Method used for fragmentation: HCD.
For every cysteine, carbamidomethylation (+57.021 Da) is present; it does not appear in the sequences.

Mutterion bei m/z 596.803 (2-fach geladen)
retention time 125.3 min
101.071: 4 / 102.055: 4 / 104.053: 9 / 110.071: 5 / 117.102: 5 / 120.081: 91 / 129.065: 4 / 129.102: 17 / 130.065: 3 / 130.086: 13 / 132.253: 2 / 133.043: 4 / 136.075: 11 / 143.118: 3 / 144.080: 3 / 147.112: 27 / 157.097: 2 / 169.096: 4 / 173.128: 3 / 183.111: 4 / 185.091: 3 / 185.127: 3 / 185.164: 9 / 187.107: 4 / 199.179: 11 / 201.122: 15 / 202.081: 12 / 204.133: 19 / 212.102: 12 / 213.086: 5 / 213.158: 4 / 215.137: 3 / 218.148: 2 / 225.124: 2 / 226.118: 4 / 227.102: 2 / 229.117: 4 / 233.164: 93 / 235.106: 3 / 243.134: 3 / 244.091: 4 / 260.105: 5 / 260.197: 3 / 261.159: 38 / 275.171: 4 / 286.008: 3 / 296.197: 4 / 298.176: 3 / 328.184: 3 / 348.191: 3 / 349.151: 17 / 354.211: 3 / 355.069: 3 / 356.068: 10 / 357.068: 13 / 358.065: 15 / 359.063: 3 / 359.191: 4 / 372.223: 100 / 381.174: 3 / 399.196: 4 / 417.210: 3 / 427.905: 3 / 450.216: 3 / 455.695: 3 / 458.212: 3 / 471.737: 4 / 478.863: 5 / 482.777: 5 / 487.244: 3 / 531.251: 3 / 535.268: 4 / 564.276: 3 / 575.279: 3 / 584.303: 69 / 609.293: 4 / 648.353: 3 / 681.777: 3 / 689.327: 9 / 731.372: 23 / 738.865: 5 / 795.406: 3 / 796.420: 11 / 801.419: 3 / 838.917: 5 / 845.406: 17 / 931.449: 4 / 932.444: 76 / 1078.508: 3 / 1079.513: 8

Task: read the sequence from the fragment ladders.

The uncharged mass of the precursor at m/z 596.803 (2+) is 1191.591 Da.

The y series is read from the C-terminus and starts from water plus a proton (19.018):
y1 147.112: +128.094 = K
y2 204.133: +57.021 = G
y3 275.171: +71.038 = A
y4 372.223: +97.052 = P
y6 584.303: +212.080 = possibly D + P
y7 731.372: +147.069 = F
y8 845.406: +114.034 = N
y9 932.444: +87.038 = S
y10 1079.513: +147.069 = F
How far from the last y ion to MH+? 113.09 = L/I

b ladder as read from the N-terminus, with a proton (1.007) as the base:
b2 261.159: +260.152 = possibly F + L/I
b3 348.191: +87.032 = S

That gives LFSNF{212.080}PAGK; these steps do not settle the rest. L is written for L/I.

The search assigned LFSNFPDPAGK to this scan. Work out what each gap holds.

PD weighs 212.080, for the gap of 212.080.
Total: 1191.592 Da calculated, 1191.591 Da from the precursor.

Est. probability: 99%
Identified fragments:
y4: 372.22
a2: 233.16
immonium F: 120.08
y9: 932.44
y6: 584.30
b2: 261.16
y1: 147.11
y7: 731.37
y2: 204.13
y1-18: 129.10
y8: 845.41
int FSN: 349.15
y1-17: 130.09
int SN: 202.08
b6-17: 689.33
y10: 1079.51
int PD: 213.09
int AG-28: 101.07
y3: 275.17
int PA: 169.10
int AG: 129.07
y2-17: 187.11
int PAG: 226.12
int PDPA: 381.17
int PD-28: 185.09
int FS: 235.11
b3: 348.19
y9-17^2: 458.21
y4-18: 354.21
y10-18^2: 531.25